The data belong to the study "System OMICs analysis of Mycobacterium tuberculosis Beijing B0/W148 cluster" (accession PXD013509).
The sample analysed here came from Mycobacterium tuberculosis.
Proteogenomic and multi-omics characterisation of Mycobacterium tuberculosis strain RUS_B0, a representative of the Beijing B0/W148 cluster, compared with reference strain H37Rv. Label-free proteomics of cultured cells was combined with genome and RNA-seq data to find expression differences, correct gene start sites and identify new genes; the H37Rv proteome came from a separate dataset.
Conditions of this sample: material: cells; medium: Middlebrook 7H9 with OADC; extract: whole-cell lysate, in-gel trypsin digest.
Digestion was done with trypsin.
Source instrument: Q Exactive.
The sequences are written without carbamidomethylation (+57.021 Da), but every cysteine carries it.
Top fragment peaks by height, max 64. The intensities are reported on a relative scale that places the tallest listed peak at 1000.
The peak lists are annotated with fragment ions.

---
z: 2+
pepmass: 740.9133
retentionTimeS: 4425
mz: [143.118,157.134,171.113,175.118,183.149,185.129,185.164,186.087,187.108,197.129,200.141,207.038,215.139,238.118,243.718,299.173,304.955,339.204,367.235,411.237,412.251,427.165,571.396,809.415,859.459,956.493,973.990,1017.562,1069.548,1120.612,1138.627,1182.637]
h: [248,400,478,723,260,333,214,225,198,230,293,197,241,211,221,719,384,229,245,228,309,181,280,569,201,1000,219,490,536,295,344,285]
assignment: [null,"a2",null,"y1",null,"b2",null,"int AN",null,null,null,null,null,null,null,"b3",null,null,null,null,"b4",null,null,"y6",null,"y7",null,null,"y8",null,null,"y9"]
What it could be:
1) LANLLFTYELQR (prob. 99%)
Mods: none
Molecular formula: C69H109N17O19
Explained intensity: 46%
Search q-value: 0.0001
Measured neutral mass: 1479.812 Da